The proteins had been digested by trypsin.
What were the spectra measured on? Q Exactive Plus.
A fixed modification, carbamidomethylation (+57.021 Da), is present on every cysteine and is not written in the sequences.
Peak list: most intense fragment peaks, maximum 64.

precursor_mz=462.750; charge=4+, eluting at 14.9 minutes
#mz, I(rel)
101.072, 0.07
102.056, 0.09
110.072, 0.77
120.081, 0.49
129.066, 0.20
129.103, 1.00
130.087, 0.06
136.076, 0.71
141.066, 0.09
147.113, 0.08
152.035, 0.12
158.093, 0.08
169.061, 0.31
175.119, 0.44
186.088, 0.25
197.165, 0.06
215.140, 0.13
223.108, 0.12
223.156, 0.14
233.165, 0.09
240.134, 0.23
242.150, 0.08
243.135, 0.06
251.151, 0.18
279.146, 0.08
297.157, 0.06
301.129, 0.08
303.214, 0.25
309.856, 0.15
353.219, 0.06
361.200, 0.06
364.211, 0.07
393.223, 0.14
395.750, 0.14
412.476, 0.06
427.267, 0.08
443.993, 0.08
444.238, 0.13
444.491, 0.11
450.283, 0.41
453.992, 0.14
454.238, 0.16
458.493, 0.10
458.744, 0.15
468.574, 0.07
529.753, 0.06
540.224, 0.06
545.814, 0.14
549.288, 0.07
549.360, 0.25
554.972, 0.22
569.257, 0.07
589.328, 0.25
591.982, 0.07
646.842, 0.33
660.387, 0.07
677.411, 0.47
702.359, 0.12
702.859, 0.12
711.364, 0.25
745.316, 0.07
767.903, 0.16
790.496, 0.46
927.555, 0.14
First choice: GQKLEDSYHLQVFKR - very high
Mods: none | Formula: C83H130N24O24 | Calculated monoisotopic mass: 1846.9690 Da | Share of listed intensity explained: 70% | Bonds covered: 12 of 14 | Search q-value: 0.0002 | Observed mass: 1846.971 Da
Peak assignments: imm(H) 110.072 | imm(Y) 136.076 | imm(F) 120.081 | y5 677.411 | y6 790.496 | y1 175.119 | y3 450.283 | y10^2+ 646.842 | b2-17 169.061 | y11^2+ 711.364 | y2 303.214 | b2 186.088 | y9^2+ 589.328 | y13^3+ 554.972 | internal-HL 251.151 | y12^2+ 767.903 | y7^3+ 309.856 | precursor-17^4+ M+1 458.744 | y7 927.555 | y9^3+ 393.223 | y6^2+ 395.750 | internal-HL-28 223.156 | y8^2+ 545.814 | internal-LE-28 215.140 | y11-18^2+ M+1 702.859 | y11-18^2+ 702.359 | precursor-17^4+ 458.493 | imm(E) 102.056 | internal-LQ 242.150 | b4 427.267 | a2 158.093 | internal-YH 301.129 | imm(Q) 101.072 | y5-17 660.387 | y8^3+ 364.211 | b3-17 297.157 | internal-LE 243.135 | b9^2+ 529.753